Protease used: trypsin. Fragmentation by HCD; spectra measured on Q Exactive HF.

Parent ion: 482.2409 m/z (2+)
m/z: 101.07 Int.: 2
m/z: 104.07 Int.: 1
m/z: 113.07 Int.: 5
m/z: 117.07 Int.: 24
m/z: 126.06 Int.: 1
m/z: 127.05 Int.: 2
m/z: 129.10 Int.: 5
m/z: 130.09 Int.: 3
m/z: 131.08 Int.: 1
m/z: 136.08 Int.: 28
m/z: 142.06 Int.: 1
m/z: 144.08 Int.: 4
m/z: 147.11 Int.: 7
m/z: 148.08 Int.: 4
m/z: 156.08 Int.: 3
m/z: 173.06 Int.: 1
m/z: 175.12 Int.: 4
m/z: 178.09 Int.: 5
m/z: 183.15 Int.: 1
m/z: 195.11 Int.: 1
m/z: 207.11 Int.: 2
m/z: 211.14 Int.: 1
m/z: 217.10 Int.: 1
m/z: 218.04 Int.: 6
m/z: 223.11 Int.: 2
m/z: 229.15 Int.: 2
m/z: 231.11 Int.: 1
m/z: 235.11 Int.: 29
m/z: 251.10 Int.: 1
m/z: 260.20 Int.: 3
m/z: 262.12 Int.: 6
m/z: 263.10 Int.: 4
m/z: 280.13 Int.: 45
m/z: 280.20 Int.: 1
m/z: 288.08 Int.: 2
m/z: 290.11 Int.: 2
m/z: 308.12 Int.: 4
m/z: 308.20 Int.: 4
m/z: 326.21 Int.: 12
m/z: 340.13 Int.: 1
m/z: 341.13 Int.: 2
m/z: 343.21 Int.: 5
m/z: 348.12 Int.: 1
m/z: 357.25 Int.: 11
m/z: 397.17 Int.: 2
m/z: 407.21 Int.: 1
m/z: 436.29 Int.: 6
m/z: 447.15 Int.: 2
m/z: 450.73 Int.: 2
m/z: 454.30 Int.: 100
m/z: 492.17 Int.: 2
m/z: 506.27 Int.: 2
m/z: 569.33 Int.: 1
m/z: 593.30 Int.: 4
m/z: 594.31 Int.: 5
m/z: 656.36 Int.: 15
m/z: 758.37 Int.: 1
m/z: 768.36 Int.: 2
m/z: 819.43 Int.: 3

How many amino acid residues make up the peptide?
8 amino acid residues.

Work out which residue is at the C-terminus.
Lysine, i.e. K.

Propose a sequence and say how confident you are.
[Carbamidomethyl]-SYSDPPLK
Conf.: 0.90

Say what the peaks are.
147.11 y1, 260.20 y2, 357.25 y3, 454.30 y4, 569.33 y5, 656.36 y6, 819.43 y7, 308.12 b2, 129.10 y1-H2O, 130.09 y1-NH3, 436.29 y4-H2O, 290.11 b2-H2O, 492.17 b4-H2O, 117.07 a1, 280.13 a2, 183.15 int(PL-CO), 195.11 int(PP), 211.14 int(PL), 223.11 int(YS-CO), 251.10 int(YS), 308.20 int(PPL), 397.17 int(SDPP), 136.08 imm(Y)

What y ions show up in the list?
y1, y2, y3, y4, y5, y6 and y7.